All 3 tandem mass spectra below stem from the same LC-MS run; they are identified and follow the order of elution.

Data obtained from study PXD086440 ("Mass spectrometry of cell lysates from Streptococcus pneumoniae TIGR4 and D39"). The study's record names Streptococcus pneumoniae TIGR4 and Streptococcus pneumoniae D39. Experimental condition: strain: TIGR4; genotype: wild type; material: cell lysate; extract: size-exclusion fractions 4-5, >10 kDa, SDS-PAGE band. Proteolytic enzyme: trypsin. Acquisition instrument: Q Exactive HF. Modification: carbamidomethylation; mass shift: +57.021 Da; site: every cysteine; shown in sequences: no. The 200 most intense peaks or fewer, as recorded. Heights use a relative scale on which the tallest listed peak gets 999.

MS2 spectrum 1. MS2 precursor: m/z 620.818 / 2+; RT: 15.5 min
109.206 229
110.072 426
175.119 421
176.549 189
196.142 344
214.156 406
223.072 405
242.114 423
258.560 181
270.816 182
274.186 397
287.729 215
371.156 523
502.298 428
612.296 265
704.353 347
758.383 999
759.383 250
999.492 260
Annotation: y1+ +R = 175.119, y2+ +V = 274.186, y4+ +VE = 502.298, y6+ +SD = 704.353, y9+ +SAH = 999.492, a2+ = 214.156, precursor-NH3++ = 612.296, imm H = 110.072
Possible peptides:
#1 QISAHSDVEVR, 99%
Theoretical neutral mass: 1239.6208 Da; Measured neutral mass: 1239.621 Da

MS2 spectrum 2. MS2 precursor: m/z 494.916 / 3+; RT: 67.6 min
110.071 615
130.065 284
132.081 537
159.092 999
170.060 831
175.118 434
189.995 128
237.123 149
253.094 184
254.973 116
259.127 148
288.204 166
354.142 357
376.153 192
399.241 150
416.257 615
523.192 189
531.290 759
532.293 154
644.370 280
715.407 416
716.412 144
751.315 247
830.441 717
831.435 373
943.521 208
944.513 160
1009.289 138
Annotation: y1+ +R = 175.118, y2+ +L = 288.204, y3+ +Q = 416.257, y4+ +D = 531.290, y5+ +L = 644.370, y6+ +A = 715.407, y7+ +D = 830.441, y8+ +I = 943.521, y3-NH3+ = 399.241, int(DH) = 253.094, int(TDH) = 354.142, imm H = 110.071, imm W = 159.092, y4+ isotope = 532.293, y6+ isotope = 716.412
Possible peptides:
#1 WTDHIDALDQLR, 99%
Theoretical neutral mass: 1481.7263 Da; Measured neutral mass: 1481.726 Da

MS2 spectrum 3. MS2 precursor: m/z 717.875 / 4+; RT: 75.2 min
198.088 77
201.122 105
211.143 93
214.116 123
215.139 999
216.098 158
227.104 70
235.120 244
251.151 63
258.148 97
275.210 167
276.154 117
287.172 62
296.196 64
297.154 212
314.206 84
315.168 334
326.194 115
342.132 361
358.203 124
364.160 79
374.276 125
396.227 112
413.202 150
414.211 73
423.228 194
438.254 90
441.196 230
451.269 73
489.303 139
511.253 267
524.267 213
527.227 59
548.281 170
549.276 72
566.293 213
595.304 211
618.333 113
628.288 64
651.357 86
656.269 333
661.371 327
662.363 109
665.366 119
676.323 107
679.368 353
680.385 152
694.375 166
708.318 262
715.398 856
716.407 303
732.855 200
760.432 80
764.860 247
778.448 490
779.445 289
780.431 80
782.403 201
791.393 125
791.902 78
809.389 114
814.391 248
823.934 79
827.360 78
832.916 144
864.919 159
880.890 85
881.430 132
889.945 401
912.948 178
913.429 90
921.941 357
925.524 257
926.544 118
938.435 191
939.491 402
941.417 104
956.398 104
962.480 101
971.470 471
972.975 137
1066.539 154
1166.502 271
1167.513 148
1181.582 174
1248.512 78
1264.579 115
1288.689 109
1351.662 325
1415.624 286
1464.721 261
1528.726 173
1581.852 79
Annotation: y2+ +KK = 275.210, y3+ +V = 374.276, y4+ +D = 489.303, y6+ +PE = 715.398, y6++ = 358.203, y8+ +PL = 925.524, b5+ = 566.293, b6+ +I = 679.368, b7+ +V = 778.448, b8++ +P = 438.254, b12+ = 1288.689, b5-H2O+ = 548.281, b6-H2O+ = 661.371, b7-H2O+ = 760.432, b21-H2O++ = 1181.582, a2+ = 201.122, a3+ = 314.206, int(PED) = 342.132, int(PHE) = 364.160, int(PEDV) = 441.196, int(LHSI) = 451.269, int(PIGQD) = 511.253, int(PHEY) = 527.227, int(PHEYE) = 656.269, y6+ isotope = 716.407, b7+ isotope = 779.445
Possible peptides:
#1 IDLHSIVPIGQDPHEYEPLPEDVKK, 90%
Theoretical neutral mass: 2867.4705 Da; Measured neutral mass: 2867.471 Da